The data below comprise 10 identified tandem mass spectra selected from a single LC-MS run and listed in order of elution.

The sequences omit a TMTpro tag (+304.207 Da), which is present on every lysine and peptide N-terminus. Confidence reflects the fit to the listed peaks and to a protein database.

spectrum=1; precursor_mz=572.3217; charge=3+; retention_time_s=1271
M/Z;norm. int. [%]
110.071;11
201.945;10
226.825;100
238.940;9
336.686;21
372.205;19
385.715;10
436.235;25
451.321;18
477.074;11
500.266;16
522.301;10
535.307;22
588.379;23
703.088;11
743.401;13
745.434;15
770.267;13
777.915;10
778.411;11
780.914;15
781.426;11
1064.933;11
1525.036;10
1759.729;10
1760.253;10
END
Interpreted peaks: 451.321 (y1), 588.379 (y2), 522.301 (y6++), 535.307 (b2), 336.686 (b3++), 743.401 (b4), 372.205 (b4++), 436.235 (b5++), 500.266 (b6++), 110.071 (immonium H)
Assignment: TEHAQQQHK
Match confidence: near certain, 99%
Chemical formula: C61[13C]14H121N19[15N]4O22
Precursor mass error: +1.5 ppm
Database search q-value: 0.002
Stretches of unproven order: T1-E2

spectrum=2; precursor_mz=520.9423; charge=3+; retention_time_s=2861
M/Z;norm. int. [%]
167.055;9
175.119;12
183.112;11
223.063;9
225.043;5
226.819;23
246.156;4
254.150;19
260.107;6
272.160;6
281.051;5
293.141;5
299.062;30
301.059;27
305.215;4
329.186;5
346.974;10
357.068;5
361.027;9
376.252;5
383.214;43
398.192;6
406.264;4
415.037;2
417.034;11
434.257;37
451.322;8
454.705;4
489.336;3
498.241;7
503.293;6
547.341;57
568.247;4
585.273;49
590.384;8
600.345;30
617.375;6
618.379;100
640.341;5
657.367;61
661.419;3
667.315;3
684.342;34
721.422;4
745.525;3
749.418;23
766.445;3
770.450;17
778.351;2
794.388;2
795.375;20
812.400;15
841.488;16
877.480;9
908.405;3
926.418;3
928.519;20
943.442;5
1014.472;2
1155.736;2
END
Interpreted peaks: 175.119 (y1), 246.156 (y2), 383.214 (y3), 498.241 (y4), 585.273 (y5), 293.141 (y5++), 684.342 (y6), 812.400 (y7), 943.442 (y8), 1014.472 (y9), 434.257 (b1), 547.341 (b2), 618.379 (b3), 749.418 (b4), 877.480 (b5), 568.247 (y5-NH3), 667.315 (y6-NH3), 794.388 (y7-H2O), 795.375 (y7-NH3), 398.192 (y7-NH3++), 926.418 (y8-NH3), 406.264 (a1), 590.384 (a3), 721.422 (a4), 260.107 (int MQ), 305.215 (tag ion)
Assignment: ELAMQVSDHAR
Match confidence: near certain, 99%
Chemical formula: C59[13C]7H110N18[15N]2O21S
Precursor mass error: +0.0 ppm
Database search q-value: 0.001
Stretches of unproven order: none

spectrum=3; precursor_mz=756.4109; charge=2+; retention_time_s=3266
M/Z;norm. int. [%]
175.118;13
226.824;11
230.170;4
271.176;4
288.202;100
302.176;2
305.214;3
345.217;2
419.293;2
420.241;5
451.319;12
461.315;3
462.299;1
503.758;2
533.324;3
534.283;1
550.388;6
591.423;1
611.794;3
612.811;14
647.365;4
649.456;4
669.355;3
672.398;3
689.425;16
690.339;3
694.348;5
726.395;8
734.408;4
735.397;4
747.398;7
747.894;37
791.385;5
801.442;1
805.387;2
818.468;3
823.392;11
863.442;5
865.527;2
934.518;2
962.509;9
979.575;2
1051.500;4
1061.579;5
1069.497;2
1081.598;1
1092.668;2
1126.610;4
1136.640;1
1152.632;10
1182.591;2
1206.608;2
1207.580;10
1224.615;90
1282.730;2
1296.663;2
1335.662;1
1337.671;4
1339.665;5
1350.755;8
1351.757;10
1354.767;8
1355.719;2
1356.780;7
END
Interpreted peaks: 175.118 (y1), 288.202 (y2), 694.348 (y6), 823.392 (y7), 1051.500 (y9), 461.315 (b1), 689.425 (b3), 818.468 (b4), 1224.615 (b8), 612.811 (b8++), 669.355 (b9++), 271.176 (y2-NH3), 805.387 (y7-H2O), 672.398 (b3-NH3), 801.442 (b4-NH3), 1206.608 (b8-H2O), 1207.580 (b8-NH3), 747.398 (precursor-H2O++), 747.894 (precursor-NH3++), 305.214 (tag ion)
Assignment: RIDESGFDIR
Match confidence: near certain, 99%
Chemical formula: C59[13C]7H107N17[15N]2O21
Precursor mass error: +0.5 ppm
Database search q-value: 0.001
Stretches of unproven order: I2-D3, S5-D8
Probably mixed in: DLNSEVVK, 2+, precursor 756.45. Ions: 451.319 (y1), 533.324 (b2), 550.388 (y2), 647.365 (b3), 649.456 (y3), 863.442 (b5), 865.527 (y5), 962.509 (b6), 979.575 (y6), 1061.579 (b7)

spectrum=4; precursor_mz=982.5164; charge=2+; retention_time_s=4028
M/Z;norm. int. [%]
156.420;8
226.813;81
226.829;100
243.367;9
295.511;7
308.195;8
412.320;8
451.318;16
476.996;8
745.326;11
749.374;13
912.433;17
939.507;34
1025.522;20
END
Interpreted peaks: 451.318 (y1), 939.507 (y5), 749.374 (b4), 912.433 (b5), 1025.522 (b6)
Assignment: NNSEYIPEFDK
Match confidence: very likely, 90%
Chemical formula: C76[13C]14H136N16[15N]4O28
Precursor mass error: -0.1 ppm
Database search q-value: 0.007
Stretches of unproven order: N1-E4, P7-D10

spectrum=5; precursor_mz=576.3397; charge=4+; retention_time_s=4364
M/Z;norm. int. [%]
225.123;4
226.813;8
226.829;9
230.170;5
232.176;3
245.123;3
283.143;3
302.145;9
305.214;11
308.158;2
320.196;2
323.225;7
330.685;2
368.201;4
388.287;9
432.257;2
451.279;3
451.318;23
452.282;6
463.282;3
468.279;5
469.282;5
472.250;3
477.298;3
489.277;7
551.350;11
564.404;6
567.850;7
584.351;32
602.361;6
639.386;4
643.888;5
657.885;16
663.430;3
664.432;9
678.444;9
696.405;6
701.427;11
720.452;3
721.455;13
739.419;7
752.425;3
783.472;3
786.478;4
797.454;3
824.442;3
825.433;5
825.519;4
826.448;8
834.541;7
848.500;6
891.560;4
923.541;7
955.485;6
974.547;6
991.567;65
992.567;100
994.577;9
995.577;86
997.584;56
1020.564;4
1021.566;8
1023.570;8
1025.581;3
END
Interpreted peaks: 451.318 (y1), 564.404 (y2), 678.444 (y3), 825.519 (y4), 477.298 (b2), 584.351 (b6++), 657.885 (b7++), 739.419 (b8++), 305.214 (tag ion)
Assignment: TASNGKFYFNLK
Match confidence: very likely, 90%
Chemical formula: C89[13C]21H171N19[15N]6O27
Precursor mass error: -0.3 ppm
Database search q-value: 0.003
Stretches of unproven order: T1-A2, S3-K6
Probably mixed in: FVIGLGSR, 2+, precursor 576.86. Ions: 432.257 (y4), 489.277 (y5), 551.350 (b2), 602.361 (y6), 664.432 (b3), 701.427 (y7), 721.455 (b4), 834.541 (b5), 891.560 (b6)

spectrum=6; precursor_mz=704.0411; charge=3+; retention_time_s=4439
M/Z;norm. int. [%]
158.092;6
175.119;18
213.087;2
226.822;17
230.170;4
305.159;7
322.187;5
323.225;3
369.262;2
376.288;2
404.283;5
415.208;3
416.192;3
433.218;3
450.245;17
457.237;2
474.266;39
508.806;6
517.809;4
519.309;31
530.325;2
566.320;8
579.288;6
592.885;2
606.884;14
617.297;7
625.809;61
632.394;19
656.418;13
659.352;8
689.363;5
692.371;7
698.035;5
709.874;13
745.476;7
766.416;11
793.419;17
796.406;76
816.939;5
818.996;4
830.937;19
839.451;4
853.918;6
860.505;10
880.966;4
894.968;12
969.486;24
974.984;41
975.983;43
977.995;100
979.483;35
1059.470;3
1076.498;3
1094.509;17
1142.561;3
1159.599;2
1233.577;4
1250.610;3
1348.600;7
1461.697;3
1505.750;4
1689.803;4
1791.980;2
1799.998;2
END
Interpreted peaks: 175.119 (y1), 322.187 (y2), 450.245 (y3), 579.288 (y4), 692.371 (y5), 793.419 (y6), 979.483 (y8), 1094.509 (y9), 1250.610 (y10), 625.809 (y10++), 796.406 (y13++), 853.918 (y14++), 404.283 (b1), 519.309 (b2), 632.394 (b3), 745.476 (b4), 860.505 (b5), 508.806 (b6++), 566.320 (b7++), 659.352 (b9++), 709.874 (b10++), 766.416 (b11++), 830.937 (b12++), 894.968 (b13++), 158.092 (y1-NH3), 305.159 (y2-NH3), 433.218 (y3-NH3), 1076.498 (y9-H2O), 1233.577 (y10-NH3), 617.297 (y10-NH3++), 1348.600 (y11-NH3), 1461.697 (y12-NH3), 1689.803 (y14-NH3), 376.288 (a1), 698.035 (precursor-H2O+++)
Assignment: VDLLDRDGETLEQFR
Match confidence: near certain, 99%
Chemical formula: C85[13C]7H149N23[15N]2O31
Precursor mass error: -0.6 ppm
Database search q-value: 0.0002
Stretches of unproven order: G8-E9

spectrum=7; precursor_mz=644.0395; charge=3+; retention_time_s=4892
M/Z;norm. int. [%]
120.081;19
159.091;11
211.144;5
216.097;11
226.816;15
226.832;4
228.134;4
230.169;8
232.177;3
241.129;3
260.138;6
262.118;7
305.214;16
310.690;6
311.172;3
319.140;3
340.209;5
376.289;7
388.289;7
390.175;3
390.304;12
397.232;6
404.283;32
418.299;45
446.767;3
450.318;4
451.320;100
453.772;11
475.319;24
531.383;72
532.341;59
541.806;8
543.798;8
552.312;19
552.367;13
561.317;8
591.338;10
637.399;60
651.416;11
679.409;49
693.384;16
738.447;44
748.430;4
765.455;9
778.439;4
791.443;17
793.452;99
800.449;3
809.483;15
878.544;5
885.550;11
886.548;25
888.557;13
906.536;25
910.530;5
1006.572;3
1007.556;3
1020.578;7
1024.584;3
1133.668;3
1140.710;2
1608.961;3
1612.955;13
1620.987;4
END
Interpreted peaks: 451.320 (y1), 637.399 (y2), 738.447 (y3), 809.483 (y4), 910.530 (y5), 1024.584 (y6), 404.283 (b1), 475.319 (b2), 532.341 (b3), 679.409 (b4), 793.452 (b5), 906.536 (b6), 1020.578 (b7), 310.690 (y2-NH3++), 446.767 (y5-H2O++), 1006.572 (y6-H2O), 1007.556 (y6-NH3), 376.289 (a1), 651.416 (a4), 765.455 (a5), 878.544 (a6), 216.097 (int NT), 228.134 (int NL), 262.118 (int FN), 319.140 (int GFN), 390.175 (int AGFN), 120.081 (immonium F), 159.091 (immonium W), 305.214 (tag ion)
Assignment: VAGFNLNTATWK
Match confidence: near certain, 99%
Chemical formula: C77[13C]14H142N18[15N]4O23
Precursor mass error: -0.1 ppm
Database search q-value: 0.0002
Stretches of unproven order: none

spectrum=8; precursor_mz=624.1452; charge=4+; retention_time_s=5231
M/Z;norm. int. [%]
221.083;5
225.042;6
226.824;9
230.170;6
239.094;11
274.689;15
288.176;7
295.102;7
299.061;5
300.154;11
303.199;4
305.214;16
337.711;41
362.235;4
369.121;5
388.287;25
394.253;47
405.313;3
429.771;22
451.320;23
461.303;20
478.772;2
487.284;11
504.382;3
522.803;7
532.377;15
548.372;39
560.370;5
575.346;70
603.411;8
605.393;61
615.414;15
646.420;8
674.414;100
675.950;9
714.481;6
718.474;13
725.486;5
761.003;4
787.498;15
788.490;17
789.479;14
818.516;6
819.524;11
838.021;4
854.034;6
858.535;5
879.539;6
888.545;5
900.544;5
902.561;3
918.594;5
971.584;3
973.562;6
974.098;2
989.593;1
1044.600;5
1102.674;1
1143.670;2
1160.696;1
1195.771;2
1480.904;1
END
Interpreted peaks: 451.320 (y1), 548.372 (y2), 274.689 (y2++), 605.393 (y3), 303.199 (y3++), 718.474 (y4), 819.524 (y5), 918.594 (y6), 675.950 (y7++), 725.486 (y8++), 761.003 (y9++), 818.516 (y10++), 854.034 (y11++), 362.235 (b1), 461.303 (b2), 575.346 (b3), 674.414 (b4), 787.498 (b5), 858.535 (b6), 973.562 (b7), 1044.600 (b8), 1143.670 (b9), 788.490 (b10++), 838.021 (b11++), 888.545 (b12++), 879.539 (b12-H2O++), 646.420 (a4), 300.154 (int LAD), 504.382 (int VK-CO), 532.377 (int VK), 603.411 (int AVK), 305.214 (tag ion)
Assignment: GVNVLADAVKVTLGPK
Match confidence: near certain, 99%
Chemical formula: C95[13C]21H200N22[15N]6O30
Precursor mass error: +0.2 ppm
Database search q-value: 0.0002
Stretches of unproven order: none

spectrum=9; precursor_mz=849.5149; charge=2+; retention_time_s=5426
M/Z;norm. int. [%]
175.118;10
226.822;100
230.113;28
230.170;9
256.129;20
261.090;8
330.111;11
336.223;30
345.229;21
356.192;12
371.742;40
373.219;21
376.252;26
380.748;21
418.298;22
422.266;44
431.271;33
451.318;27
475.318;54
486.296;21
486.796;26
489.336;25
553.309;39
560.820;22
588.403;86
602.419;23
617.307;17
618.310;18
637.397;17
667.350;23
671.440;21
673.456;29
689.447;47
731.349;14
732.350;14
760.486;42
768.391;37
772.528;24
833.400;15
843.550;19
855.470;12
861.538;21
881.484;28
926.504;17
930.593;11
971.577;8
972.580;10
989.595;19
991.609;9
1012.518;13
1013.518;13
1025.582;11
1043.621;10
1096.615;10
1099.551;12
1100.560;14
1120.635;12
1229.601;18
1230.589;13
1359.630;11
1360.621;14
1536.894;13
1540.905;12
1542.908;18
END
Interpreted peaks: 451.318 (y1), 637.397 (y2), 855.470 (y4), 926.504 (y5), 1025.582 (y6), 1096.615 (y7), 418.298 (b1), 489.336 (b2), 602.419 (b3), 673.456 (b4), 772.528 (b5), 843.550 (b6), 930.593 (b7), 1043.621 (b8-H2O)
Assignment: IAIAVASMWK
Match confidence: near certain, 99%
Chemical formula: C67[13C]14H134N14[15N]4O18S
Precursor mass error: -2.5 ppm
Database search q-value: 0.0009
Stretches of unproven order: none

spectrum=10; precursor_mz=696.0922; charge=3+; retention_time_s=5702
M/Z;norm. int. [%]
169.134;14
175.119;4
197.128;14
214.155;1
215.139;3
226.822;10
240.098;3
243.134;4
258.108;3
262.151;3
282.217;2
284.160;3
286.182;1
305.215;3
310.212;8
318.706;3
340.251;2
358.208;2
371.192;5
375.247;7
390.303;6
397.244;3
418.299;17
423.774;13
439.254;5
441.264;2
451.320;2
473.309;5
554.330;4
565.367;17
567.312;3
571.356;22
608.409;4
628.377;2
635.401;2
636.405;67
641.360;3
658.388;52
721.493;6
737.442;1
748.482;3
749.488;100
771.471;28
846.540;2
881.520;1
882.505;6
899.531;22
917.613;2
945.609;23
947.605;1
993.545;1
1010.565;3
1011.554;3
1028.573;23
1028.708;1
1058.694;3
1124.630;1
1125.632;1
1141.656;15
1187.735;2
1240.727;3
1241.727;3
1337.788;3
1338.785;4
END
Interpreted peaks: 175.119 (y1), 262.151 (y2), 571.356 (y5), 286.182 (y5++), 658.388 (y6), 771.471 (y7), 899.531 (y8), 1028.573 (y9), 1141.656 (y10), 1240.727 (y11), 1337.788 (y12), 418.299 (b1), 565.367 (b2), 636.405 (b3), 749.488 (b4), 846.540 (b5), 945.609 (b6), 1058.694 (b7), 1187.735 (b8), 358.208 (y3-NH3), 554.330 (y5-NH3), 641.360 (y6-NH3), 881.520 (y8-H2O), 882.505 (y8-NH3), 441.264 (y8-H2O++), 1010.565 (y9-H2O), 1011.554 (y9-NH3), 1124.630 (y10-NH3), 390.303 (a1), 608.409 (a3), 721.493 (a4), 917.613 (a6), 169.134 (int PV-CO), 197.128 (int PV), 215.139 (int IE-CO), 240.098 (int EQ-H2O), 243.134 (int IE), 258.108 (int EQ), 284.160 (int SPV), 310.212 (int LPV), 371.192 (int IEQ), 397.244 (int ISPV), 439.254 (int PVIE), 567.312 (int PVIEQ), 305.215 (tag ion), 1125.632 (y10-NH3 13C), 1241.727 (y11 13C), 1338.785 (y12 13C)
Assignment: IFALPVIEQISPVLSR
Match confidence: near certain, 99%
Chemical formula: C92[13C]7H165N21[15N]2O25
Precursor mass error: +1.2 ppm
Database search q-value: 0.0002
Stretches of unproven order: P12-L14

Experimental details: Peptides were produced with trypsin as the protease. Acquired on Orbitrap Fusion Lumos.